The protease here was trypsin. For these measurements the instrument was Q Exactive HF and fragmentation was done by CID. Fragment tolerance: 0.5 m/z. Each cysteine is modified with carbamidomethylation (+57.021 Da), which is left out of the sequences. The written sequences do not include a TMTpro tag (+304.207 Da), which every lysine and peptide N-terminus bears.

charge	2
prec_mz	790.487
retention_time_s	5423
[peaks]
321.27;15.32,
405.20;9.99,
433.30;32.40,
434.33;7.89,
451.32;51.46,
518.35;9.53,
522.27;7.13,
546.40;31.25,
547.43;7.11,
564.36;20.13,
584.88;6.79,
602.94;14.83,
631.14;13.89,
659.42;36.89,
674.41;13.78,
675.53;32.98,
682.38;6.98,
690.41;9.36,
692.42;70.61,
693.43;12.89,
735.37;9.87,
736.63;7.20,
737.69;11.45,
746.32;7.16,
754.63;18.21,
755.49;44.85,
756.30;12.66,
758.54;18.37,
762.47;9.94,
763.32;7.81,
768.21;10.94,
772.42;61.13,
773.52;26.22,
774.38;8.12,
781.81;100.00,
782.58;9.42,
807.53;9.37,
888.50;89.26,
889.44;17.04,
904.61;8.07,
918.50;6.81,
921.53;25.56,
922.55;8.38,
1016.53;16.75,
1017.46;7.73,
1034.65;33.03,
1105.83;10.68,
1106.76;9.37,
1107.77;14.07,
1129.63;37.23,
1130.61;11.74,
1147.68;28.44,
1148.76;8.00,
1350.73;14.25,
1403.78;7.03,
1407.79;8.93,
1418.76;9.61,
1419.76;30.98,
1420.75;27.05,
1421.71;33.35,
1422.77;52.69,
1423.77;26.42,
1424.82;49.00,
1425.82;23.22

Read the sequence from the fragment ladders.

Precursor m/z 790.487 at 2+ works out to 1578.959 Da neutral mass.

From the C-terminus, the y series, with water plus one proton (19.018) as its origin:
y1 451.32: +432.30 = K(+304.21)
y2 564.36: +113.04 = L/I
y3 692.42: +128.06 = Q
y4 807.53: +115.11 = D
y5 921.53: +114.00 = N
y6 1034.65: +113.12 = L/I
y7 1147.68: +113.03 = L/I
How far from the last y ion to MH+? 432.29 = Q with the terminal +304.21

b ions read from the N-terminal end; the starting point is a proton (1.007):
b1 433.30: +432.29 = Q with the terminal +304.21
b3 659.42: +226.12 = a gap that fits E + P, or L/I + L/I (order open)
b4 773.52: +114.10 = N
b5 888.50: +114.98 = D
b6 1016.53: +128.03 = Q
b7 1129.63: +113.10 = L/I
From the last b ion to the whole peptide (MH+, less water): 432.33 = K(+304.21)

The peptide matched here is QILNDQLK; its mass is calculated as 1578.959 Da. Note that the steps do not separate L from I.

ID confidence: 0.99
Peak assignments: 781.81 precursor-H2O++ | 888.50 b5 | 692.42 y3 | 451.32 y1 | 755.49 b4-H2O | 1129.63 b7 | 659.42 b3 | 1034.65 y6 | 433.30 b1 | 546.40 b2 or y2-H2O | 1147.68 y7 | 773.52 b4 | 921.53 y5 | 564.36 y2 | 889.44 b5 isotope | 1016.53 b6 | 674.41 y3-H2O | 693.43 y3 isotope | 756.30 b4-H2O isotope | 1130.61 b7 isotope | 405.20 a1 | 518.35 a2 | 807.53 y4 | 922.55 y5 isotope | 774.38 b4 isotope | 1148.76 y7 isotope | 1017.46 b6 isotope